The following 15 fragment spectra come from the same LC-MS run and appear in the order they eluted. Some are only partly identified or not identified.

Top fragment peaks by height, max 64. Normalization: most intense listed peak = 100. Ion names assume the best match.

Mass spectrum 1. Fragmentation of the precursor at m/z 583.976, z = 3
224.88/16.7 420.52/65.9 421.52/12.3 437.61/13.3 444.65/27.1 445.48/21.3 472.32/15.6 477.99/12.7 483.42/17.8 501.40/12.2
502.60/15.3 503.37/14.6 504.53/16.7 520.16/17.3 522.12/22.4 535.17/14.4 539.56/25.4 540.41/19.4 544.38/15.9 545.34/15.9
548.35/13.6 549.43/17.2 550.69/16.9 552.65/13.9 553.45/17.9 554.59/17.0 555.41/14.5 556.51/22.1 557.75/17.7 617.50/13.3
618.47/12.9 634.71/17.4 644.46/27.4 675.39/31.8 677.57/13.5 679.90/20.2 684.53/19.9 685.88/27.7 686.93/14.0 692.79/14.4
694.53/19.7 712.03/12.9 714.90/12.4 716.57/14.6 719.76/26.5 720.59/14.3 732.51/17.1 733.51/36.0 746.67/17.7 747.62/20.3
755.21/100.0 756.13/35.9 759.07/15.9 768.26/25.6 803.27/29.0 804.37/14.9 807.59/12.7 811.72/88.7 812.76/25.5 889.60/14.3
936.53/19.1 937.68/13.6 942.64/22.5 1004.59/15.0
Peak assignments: y_6 733.51 | y_8 889.60 | y_14^2 755.21 | y_15^2 811.72 | b_5 483.42
ID: KLAAVTYNGVDN[Deamidated]NKNK
Confidence in the match: 0.35
Alternative assignments: KLAAVTYN[Deamidated]GVDNNKNK [0.30]; KLAAVTYNGVDNNKN[Deamidated]K [0.20]; KLAAVTYNGVDNN[Deamidated]KNK [0.10]
The peaks do not settle the modification site.
Measured neutral mass: 1748.906 Da

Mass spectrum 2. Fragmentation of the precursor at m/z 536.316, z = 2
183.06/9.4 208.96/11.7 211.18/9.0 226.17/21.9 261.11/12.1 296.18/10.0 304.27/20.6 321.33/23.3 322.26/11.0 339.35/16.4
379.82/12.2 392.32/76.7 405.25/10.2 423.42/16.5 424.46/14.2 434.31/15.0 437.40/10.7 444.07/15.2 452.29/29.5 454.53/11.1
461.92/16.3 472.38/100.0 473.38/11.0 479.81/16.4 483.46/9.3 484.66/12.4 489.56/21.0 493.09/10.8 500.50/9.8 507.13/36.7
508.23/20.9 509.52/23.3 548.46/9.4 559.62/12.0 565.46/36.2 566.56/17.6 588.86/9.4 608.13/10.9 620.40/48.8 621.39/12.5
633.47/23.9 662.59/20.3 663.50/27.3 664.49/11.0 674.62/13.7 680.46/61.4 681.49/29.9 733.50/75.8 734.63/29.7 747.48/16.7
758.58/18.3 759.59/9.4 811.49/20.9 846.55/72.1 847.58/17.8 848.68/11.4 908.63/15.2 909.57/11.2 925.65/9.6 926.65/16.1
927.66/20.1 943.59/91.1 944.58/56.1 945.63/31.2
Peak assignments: y_2 261.11 | y_3 392.32 | y_4 507.13 | y_5 620.40 | y_6 733.50 | y_7 846.55 | y_8 943.59 | y_8^2 472.38 | b_2 226.17 | b_3 339.35 | b_4 452.29 | b_5 565.46 | b_6 680.46 | b_7 811.49 | b_8 925.65 | b_3-H2O 321.33 | b_4-H2O 434.31 | b_5-NH3 548.46 | b_6-NH3 663.50 | b_5 13C 566.56 | y_5 13C 621.39 | b_6-NH3 13C 664.49 | b_6 13C 681.49 | y_6 13C 734.63 | y_7 13C 847.58 | y_8 13C 944.58
ID: KPLLIDMNK
Confidence in the match: 0.99
Backbone bonds with an ion: 8 of 8; Measured neutral mass: 1070.617 Da

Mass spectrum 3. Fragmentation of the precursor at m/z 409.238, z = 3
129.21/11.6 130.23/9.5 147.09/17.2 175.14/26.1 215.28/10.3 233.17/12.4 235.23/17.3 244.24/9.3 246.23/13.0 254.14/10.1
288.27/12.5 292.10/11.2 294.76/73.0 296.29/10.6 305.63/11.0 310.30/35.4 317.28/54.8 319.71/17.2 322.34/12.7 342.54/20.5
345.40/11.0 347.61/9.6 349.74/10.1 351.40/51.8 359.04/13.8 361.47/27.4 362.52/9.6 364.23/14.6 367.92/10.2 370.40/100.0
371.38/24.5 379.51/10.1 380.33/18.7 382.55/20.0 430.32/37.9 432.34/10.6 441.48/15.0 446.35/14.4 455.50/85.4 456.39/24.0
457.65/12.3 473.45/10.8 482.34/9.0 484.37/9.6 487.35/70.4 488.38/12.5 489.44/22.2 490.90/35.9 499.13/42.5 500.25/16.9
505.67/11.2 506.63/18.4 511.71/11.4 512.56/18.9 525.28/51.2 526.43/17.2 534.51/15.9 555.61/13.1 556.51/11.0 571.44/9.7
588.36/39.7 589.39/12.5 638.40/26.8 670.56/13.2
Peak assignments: y_1 175.14 | y_2 246.23 | y_3 317.28 | y_4 430.32 | y_5 487.35 | y_6 588.36 | y_6^2 294.76 | y_7^2 351.40 | b_2 254.14 | b_5 525.28 | b_6 638.40 | b_6^2 319.71 | b_7^2 370.40 | b_9^2 455.50 | b_10^2 490.90 | y_5 13C 488.38 | y_6 13C 589.39
ID: RPN[Deamidated]GVITGLAAR
Confidence in the match: 0.90
Backbone bonds with an ion: 8 of 11; Measured neutral mass: 1224.692 Da

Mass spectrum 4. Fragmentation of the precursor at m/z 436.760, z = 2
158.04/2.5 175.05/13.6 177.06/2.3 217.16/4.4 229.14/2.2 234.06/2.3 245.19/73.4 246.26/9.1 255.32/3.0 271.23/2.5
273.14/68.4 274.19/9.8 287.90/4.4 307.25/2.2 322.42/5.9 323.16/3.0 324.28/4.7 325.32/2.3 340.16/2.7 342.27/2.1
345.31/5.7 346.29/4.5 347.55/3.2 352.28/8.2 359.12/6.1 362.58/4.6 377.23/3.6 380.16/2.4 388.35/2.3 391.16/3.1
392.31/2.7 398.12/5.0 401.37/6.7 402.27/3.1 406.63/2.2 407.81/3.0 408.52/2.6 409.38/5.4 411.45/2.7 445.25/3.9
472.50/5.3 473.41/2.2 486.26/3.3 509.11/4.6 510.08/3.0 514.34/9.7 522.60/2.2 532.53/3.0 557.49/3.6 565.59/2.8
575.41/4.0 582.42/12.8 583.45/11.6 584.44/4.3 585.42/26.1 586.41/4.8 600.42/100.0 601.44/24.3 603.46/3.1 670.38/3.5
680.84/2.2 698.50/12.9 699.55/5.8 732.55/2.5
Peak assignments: no ion series assigned
ID: unknown
Measured neutral mass: 871.505 Da

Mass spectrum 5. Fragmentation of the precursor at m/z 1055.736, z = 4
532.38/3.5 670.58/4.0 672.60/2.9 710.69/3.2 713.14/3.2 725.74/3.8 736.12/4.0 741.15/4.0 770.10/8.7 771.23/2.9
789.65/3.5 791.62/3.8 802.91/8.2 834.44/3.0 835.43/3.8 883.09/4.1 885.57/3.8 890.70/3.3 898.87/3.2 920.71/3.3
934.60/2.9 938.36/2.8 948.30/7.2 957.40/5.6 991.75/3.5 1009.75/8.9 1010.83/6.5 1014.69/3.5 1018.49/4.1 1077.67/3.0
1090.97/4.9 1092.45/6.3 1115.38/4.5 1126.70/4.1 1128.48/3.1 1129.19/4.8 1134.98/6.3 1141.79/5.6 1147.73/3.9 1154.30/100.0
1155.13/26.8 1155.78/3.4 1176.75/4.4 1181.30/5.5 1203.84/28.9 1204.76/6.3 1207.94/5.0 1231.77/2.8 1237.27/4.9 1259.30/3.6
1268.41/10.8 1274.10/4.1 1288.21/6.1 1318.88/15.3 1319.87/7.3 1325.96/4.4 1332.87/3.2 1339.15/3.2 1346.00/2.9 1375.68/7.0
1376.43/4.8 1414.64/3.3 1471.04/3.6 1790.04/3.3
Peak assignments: y_19^2 1154.30 | y_19^3 770.10 | y_20^2 1203.84 | y_20^3 802.91 | y_21^2 1268.41 | y_23^2 1375.68 | y_22^2 or y_11 1318.88
ID: EEKDGELNVLDDILTEVPEQDDELYNPESEQDKN[Deamidated]EK
Confidence in the match: 0.30
Alternative assignments: EEKDGELNVLDDILTEVPEQDDELYN[Deamidated]PESEQDKNEK [0.15]; EEKDGELNVLDDILTEVPEQ[Deamidated]DDELYNPESEQDKNEK [0.10]; EEKDGELNVLDDILTEVPEQDDELYNPESEQ[Deamidated]DKNEK [0.10]
The peaks do not settle the modification site.
Measured neutral mass: 4218.915 Da

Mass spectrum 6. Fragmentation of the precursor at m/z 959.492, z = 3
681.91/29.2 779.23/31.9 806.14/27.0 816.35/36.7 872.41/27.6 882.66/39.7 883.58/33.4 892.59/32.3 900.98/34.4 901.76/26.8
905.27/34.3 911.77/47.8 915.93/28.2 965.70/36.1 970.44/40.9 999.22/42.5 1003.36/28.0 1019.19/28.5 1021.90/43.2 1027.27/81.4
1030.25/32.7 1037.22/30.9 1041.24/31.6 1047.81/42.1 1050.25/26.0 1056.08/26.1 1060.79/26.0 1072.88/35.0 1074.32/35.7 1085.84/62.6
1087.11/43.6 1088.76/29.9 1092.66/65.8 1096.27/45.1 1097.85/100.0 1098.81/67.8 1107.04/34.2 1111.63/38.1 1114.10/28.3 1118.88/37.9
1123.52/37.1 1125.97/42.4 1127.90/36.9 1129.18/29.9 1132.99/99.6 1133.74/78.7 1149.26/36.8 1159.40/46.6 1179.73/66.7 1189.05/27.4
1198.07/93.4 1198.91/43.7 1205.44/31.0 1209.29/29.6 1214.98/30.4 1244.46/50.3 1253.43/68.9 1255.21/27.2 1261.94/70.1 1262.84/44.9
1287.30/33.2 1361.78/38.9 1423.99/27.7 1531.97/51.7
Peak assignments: y_10 1085.84 | y_11 1214.98 | y_12 1361.78 | y_14 1531.97 | y_15^2 816.35 | y_16^2 872.41 | y_20^2 1097.85 | y_22^2 1198.07 | b_23^2 1205.44 | y_20-H2O^2 1088.76 | y_9 or b_10 970.44 | y_22-H2O^2 or y_22-NH3^2 1189.05 | y_23^2 or b_24^2 1261.94
ID: IGALQEASEAYLVGLFEDTNLCAIHAK
Confidence in the match: 0.90
Measured neutral mass: 2875.454 Da

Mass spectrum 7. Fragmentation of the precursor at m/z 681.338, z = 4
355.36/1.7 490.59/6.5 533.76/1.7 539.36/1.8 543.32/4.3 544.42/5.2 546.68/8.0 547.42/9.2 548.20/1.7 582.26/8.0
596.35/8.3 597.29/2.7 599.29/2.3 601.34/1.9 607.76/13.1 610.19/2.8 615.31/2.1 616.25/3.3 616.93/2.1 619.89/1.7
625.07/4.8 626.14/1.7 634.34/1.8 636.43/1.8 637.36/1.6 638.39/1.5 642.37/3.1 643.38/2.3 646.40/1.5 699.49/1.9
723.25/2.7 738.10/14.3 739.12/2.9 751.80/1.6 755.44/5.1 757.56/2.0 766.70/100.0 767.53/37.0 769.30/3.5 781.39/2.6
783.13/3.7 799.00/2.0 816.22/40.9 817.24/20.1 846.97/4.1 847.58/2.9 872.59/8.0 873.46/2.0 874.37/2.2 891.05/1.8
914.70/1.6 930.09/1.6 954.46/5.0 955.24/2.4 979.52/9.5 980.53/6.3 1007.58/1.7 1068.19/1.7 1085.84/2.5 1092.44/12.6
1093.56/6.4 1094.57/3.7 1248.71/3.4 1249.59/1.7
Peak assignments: y_6 642.37 | y_7 755.44 | y_10^2 543.32 | y_11^2 607.76 | y_13^2 738.10 | y_14^2 766.70 | y_16^2 872.59 | b_6 616.25 | b_9 979.52 | b_11^2 596.35 | b_12 1248.71 | b_6-NH3 599.29 | y_15^2 or b_8 816.22 | b_10 or b_20^2 1092.44 | b_9 13C 980.53 | b_12 13C 1249.59
ID: ALQEACEAYLVGLFEDTNLCAIHAK
Confidence in the match: 0.90
Measured neutral mass: 2721.323 Da

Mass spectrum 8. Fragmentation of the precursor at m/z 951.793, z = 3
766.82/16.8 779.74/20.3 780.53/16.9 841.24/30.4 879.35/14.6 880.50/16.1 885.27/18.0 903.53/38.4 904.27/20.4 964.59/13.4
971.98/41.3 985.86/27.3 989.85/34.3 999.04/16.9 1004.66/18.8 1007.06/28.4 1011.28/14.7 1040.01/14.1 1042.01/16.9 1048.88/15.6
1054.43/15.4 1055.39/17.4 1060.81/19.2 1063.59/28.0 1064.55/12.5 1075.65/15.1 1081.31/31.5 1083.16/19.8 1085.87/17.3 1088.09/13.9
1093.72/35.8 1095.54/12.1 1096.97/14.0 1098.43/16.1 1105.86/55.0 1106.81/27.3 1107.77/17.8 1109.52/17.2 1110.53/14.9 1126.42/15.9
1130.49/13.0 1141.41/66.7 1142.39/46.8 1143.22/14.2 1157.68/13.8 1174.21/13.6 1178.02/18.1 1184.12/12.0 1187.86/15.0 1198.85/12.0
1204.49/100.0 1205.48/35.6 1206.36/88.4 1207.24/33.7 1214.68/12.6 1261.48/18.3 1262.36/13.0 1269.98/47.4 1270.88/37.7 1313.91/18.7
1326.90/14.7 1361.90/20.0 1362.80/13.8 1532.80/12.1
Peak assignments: y_11 1214.68 | y_18^2 989.85 | y_20^2 1105.86 | y_21^2 1141.41 | y_23^2 1269.98 | y_25^2 or y_12 1361.90
ID: MALQEACEAYLVGLFEDTNLCAIHAK
Confidence in the match: 0.90
Measured neutral mass: 2852.357 Da

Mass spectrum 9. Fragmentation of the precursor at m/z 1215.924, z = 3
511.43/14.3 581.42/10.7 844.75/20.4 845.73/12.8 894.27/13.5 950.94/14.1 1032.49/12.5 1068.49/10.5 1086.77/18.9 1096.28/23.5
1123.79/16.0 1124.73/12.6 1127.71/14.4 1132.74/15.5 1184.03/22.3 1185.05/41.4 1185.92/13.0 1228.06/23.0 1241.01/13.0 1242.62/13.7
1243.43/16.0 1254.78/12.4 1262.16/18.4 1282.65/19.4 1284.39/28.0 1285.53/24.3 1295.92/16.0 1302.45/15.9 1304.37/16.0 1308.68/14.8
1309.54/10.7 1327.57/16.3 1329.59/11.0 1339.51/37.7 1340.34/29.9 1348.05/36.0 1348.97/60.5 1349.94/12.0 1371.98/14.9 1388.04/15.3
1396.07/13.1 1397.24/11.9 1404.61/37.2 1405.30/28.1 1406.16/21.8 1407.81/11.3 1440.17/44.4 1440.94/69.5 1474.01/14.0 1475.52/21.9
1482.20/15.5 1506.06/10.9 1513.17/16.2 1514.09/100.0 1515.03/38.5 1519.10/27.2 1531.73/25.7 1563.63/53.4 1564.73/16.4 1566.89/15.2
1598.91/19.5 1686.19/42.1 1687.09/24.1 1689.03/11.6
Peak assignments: y_4 511.43 | y_10 1127.71 | y_11 1242.62 | y_15 1689.03 | y_17^2 950.94 | y_18^2 1032.49 | y_19^2 1068.49 | y_20^2 1132.74 | y_21^2 1184.03 | y_23^2 1284.39 | y_24^2 1348.05 | y_25^2 1404.61 | y_26^2 1440.17 | y_27^2 1514.09 | y_28^2 1563.63 | y_29^2 1598.91 | y_31^2 1686.19
ID: FQSSAVM[+15.9949]ALQEACEAYLVGLFEDTN[+0.9840]LCAIHAKR
Confidence in the match: 0.75
Measured neutral mass: 3644.750 Da

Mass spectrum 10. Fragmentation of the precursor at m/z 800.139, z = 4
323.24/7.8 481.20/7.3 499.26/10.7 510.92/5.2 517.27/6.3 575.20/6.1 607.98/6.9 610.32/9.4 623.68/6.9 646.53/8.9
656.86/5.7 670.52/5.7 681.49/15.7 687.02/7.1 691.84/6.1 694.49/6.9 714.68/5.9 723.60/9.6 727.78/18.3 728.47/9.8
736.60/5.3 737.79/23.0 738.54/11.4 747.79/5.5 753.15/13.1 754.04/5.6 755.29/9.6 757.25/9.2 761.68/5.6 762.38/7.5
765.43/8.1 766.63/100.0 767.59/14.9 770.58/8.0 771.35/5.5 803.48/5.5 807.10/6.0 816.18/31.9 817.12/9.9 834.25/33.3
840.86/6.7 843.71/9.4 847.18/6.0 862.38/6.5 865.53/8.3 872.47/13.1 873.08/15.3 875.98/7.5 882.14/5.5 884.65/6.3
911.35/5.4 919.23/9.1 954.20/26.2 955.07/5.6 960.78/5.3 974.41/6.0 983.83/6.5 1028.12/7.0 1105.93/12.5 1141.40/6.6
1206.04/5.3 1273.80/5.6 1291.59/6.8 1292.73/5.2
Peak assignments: y_7 755.29 | y_11^2 607.98 | y_12^2 681.49 | y_14^2 766.63 | y_15^2 816.18 | y_16^2 872.47 | y_17^2 954.20 | b_13 1291.59 | b_13^2 646.53 | b_14^2 727.78 | b_16^2 834.25 | b_17^2 862.38 | b_18^2 919.23 | y_13^2 or y_20^3 737.79 | y_20^2 or b_21-H2O^2 1105.93 | b_13 13C 1292.73
ID: SSAVMALQEACEAYLVGLFEDTNLCAIHAK
Confidence in the match: 0.90
Measured neutral mass: 3196.527 Da

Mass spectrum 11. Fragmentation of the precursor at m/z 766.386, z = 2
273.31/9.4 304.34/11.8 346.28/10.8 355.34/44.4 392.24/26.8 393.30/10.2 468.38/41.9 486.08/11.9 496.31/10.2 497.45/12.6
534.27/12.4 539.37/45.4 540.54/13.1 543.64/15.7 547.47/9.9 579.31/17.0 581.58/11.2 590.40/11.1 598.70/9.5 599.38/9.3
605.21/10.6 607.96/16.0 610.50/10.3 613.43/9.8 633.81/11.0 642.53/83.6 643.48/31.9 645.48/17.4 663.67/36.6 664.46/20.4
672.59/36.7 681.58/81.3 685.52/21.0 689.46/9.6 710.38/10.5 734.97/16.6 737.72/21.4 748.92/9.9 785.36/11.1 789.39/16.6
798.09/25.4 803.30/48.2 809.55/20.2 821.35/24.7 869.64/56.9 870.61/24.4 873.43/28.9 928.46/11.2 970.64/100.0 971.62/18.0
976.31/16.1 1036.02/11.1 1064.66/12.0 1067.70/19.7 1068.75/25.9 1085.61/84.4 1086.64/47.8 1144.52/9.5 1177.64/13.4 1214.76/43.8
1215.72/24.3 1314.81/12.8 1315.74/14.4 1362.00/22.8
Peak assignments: y_3 355.34 | y_4 468.38 | y_5 539.37 | y_6 642.53 | y_8 869.64 | y_9 970.64 | y_9^2 486.08 | y_10 1085.61 | y_10^2 543.64 | y_11 1214.76 | y_11^2 607.96 | y_12 1362.00 | y_12^2 681.58 | b_6 663.67 | b_10 1064.66 | b_11 1177.64 | b_12 1314.81 | y_10-H2O 1067.70 | b_6-H2O 645.48 | y_5 13C 540.54 | y_6 13C 643.48 | y_8 13C 870.61 | y_9 13C 971.62 | y_10 13C 1086.64 | y_11 13C 1215.72
ID: GLFEDTNLCAIHAK
Confidence in the match: 0.90
Measured neutral mass: 1530.757 Da

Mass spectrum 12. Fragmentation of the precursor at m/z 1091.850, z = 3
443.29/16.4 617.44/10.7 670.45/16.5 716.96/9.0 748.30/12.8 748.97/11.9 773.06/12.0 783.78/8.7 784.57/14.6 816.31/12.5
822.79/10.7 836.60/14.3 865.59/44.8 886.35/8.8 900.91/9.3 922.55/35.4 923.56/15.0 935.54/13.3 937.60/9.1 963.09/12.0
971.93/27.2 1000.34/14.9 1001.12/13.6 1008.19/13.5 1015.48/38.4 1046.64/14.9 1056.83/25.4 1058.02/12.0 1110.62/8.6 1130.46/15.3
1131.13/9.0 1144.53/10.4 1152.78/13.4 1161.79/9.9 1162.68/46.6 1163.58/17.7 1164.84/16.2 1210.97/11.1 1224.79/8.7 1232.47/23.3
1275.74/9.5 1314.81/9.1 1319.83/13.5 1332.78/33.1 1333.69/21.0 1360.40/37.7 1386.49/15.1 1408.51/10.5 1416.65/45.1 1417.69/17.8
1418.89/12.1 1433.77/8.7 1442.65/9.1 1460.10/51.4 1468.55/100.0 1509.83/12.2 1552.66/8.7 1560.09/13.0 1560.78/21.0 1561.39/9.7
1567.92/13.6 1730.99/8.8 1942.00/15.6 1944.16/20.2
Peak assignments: y_4 443.29 | y_6 670.45 | y_8 886.35 | y_9 1015.48 | y_10 1162.68 | y_11 1275.74 | y_12 1332.78 | y_14^2 773.06 | b_9 935.54 | b_16^2 865.59 | b_18 1942.00 | b_18^2 971.93 | b_19^2 1000.34 | b_20^2 1056.83 | b_21^2 1130.46 | b_26^2 1416.65 | b_29^2 1560.09 | y_10-H2O 1144.53 | b_10-NH3 1046.64 | y_10 13C 1163.58 | y_12 13C 1333.69
ID: FQSSAVMALQEACEAYLVGLFEDTNLCAIH
Confidence in the match: 0.90
Measured neutral mass: 3272.528 Da

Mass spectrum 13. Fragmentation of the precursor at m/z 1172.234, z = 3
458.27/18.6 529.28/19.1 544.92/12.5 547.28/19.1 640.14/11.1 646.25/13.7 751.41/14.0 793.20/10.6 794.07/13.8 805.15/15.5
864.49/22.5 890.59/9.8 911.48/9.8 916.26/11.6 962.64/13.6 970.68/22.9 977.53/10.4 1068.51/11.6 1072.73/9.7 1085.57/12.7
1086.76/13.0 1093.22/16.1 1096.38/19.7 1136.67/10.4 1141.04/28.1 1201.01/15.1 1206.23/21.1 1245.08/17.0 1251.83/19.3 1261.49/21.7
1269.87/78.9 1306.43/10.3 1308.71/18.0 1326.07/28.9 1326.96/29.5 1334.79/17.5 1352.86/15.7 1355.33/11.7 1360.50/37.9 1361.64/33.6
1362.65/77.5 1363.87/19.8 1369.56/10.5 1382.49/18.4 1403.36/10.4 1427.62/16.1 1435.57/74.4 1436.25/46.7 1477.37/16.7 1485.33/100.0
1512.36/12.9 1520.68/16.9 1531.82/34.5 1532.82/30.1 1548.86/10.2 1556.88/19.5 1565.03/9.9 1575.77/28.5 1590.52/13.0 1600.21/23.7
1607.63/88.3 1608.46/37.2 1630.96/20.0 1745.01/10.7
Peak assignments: y_9 970.68 | y_10 1085.57 | y_14 1531.82 | y_15 1630.96 | y_21^2 1141.04 | y_23^2 1269.87 | y_24^2 1326.07 | y_26^2 1435.57 | y_30^2 1607.63 | b_5 547.28 | b_6 646.25 | b_8 864.49 | b_9 977.53 | y_25-H2O^2 1352.86 | b_4-H2O 458.27 | b_5-H2O 529.28 | y_10-NH3 or b_20-H2O^2 1068.51 | b_14-NH3 or y_28^2 1520.68 | y_14 13C 1532.82
ID: [+26.0157]-FQSSAVM[+15.9949]ALQEACEAYLVGLFEDTNLCAIHAK
Confidence in the match: 0.35
Measured neutral mass: 3513.680 Da

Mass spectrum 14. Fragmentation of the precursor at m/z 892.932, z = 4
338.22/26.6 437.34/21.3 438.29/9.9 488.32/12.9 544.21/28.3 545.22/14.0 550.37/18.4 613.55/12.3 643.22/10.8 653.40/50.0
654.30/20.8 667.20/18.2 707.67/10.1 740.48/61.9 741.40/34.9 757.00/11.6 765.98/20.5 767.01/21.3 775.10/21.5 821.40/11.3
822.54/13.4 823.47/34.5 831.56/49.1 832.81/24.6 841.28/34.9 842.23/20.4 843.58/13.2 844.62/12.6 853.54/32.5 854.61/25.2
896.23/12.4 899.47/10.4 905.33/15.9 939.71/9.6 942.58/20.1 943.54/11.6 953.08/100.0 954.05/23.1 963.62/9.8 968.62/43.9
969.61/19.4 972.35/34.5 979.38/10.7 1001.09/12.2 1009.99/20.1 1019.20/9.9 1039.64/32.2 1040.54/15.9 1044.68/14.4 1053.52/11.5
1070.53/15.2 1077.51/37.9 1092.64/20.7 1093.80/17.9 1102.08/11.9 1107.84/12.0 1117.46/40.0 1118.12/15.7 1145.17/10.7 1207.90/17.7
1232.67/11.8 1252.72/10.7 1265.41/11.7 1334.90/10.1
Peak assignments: y_2 338.22 | y_3 437.34 | y_4 550.37 | y_5 653.40 | y_6 740.48 | y_7 853.54 | y_8 968.62 | y_9 1039.64 | y_16^2 953.08 | y_19^2 1117.46 | b_5 544.21 | b_9 942.58 | b_15^2 831.56 | b_19^2 1092.64 | b_21^2 1207.90 | b_8-H2O 823.47 | b_16-H2O^2 896.23 | y_5 13C 654.30 | y_6 13C 741.40 | b_9 13C 943.54 | y_8 13C 969.61 | y_9 13C 1040.54
ID: MNPNSPSITYDISQLFDFIDDLADLSCLVYR with an M+3 precursor
Confidence in the match: 0.90
Measured neutral mass: 3567.699 Da (M+3 peak)

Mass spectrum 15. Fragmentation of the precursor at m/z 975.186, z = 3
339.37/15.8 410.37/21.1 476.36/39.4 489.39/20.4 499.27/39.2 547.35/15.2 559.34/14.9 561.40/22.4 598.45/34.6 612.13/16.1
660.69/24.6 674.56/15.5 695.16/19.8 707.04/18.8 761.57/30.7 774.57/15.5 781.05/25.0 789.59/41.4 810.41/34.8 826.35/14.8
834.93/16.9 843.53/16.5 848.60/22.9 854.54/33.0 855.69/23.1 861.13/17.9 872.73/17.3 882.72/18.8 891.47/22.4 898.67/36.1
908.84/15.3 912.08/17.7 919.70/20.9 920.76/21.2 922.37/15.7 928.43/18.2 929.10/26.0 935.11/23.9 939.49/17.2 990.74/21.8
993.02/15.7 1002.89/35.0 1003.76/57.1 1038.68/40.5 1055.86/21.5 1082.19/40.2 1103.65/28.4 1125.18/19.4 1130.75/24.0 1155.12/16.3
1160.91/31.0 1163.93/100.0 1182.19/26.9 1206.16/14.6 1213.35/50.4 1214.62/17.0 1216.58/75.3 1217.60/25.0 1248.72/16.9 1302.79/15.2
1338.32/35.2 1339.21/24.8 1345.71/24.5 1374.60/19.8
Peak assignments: y_5 476.36 | y_6 547.35 | y_7 660.69 | y_8 789.59 | y_11 1130.75 | y_13 1302.79 | y_16^2 854.54 | y_20^2 1038.68 | y_21^2 1082.19 | y_22^2 1163.93 | y_23^2 1213.35 | y_24^2 1248.72 | b_6 499.27 | b_7 598.45 | b_8 761.57 | b_9 848.60 | b_10 919.70 | b_11 990.74 | b_12 1103.65 | b_13 1216.58 | b_5-H2O 410.37 | b_20-H2O^2 or y_19^2 1002.89 | b_14 or b_27^2 1345.71 | b_13 13C 1217.60
ID: [Formyl]-VGATAAVYSAAILEYLTAEVLELAGNASK
Confidence in the match: 0.90
Backbone bonds with an ion: 15 of 28; Measured neutral mass: 2922.536 Da

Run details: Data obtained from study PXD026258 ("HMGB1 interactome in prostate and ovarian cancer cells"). The sample was sourced from Homo sapiens. The sample: material: cancer cells. Protein digestion was performed with trypsin. How were the spectra acquired? On LTQ Orbitrap Velos, using CID. Expect fragment mass errors of up to 0.5 m/z.